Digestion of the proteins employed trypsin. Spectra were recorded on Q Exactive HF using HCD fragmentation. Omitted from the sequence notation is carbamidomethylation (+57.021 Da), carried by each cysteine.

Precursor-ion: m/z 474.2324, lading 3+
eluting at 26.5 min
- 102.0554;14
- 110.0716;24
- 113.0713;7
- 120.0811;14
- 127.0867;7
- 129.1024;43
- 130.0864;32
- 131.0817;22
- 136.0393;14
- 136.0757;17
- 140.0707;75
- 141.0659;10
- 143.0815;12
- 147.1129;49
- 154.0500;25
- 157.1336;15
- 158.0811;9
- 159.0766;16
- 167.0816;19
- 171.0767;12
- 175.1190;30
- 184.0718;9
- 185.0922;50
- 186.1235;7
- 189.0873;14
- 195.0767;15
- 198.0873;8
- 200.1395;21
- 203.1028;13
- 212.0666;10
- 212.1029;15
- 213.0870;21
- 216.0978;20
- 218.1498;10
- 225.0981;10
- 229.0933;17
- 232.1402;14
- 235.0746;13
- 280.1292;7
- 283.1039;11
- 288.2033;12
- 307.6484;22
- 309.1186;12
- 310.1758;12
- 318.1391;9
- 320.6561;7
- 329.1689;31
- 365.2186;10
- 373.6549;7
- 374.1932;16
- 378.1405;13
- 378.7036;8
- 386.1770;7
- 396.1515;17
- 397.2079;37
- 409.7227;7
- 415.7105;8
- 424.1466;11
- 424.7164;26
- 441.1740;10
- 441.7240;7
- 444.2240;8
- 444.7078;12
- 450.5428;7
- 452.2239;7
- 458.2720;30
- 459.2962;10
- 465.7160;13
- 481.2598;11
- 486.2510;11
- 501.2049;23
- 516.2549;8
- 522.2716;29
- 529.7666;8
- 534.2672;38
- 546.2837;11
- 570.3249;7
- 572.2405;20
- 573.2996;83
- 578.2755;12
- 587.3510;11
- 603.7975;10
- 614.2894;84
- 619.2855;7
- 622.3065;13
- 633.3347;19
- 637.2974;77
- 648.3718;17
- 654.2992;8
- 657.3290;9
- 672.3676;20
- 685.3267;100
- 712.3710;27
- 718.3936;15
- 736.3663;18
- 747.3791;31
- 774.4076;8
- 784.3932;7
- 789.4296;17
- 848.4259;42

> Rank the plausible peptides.
IDRNDAVDSM(+15.99)LR, probability 0.95

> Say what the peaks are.
175.1190 y1
288.2033 y2
522.2716 y4
637.2974 y5
736.3663 y6
654.2992 y11²⁺
614.2894 b5
307.6484 b5²⁺
685.3267 b6
784.3932 b7
458.2720 y4-CH4SO
573.2996 y5-CH4SO
619.2855 y5-H2O
672.3676 y6-CH4SO
622.3065 y11-CH4SO²⁺
657.3290 a6
386.1770 int DRN
501.2049 int DRND
Apparently also in the isolation window: ETNNLTNVHSYK (3+), giving y1 147.1129, y2 310.1758, y3 397.2079, y4 534.2672, y5 633.3347, y6 747.3791, y7 848.4259